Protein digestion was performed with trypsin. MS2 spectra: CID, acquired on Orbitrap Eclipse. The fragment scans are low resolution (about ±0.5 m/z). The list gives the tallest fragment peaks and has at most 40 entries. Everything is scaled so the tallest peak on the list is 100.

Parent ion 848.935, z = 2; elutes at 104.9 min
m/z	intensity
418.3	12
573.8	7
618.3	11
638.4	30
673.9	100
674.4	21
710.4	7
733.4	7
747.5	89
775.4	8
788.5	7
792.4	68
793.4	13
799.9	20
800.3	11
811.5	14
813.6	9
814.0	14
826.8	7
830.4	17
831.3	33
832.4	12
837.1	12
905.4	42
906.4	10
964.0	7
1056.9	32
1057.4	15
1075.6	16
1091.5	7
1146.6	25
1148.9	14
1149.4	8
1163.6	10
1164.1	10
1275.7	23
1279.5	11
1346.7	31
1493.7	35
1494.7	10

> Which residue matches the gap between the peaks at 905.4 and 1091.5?
The match is tryptophan (W): gap 186.1, residue mass 186.1.

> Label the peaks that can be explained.
b4+	792.4
y8+	905.4
b10+	1493.7
b9+	1346.7
b7+	1146.6
b8+	1275.7
b6+	1075.6
b4+ 13C	793.4
b1+	418.3
y11+	1279.5
b10+ 13C	1494.7
y8+ 13C	906.4
b4-NH3+	775.4
y9+	1091.5

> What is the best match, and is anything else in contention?
[+304.2071]-ISTWPWAEAFQG
Confidence in the match: 0.99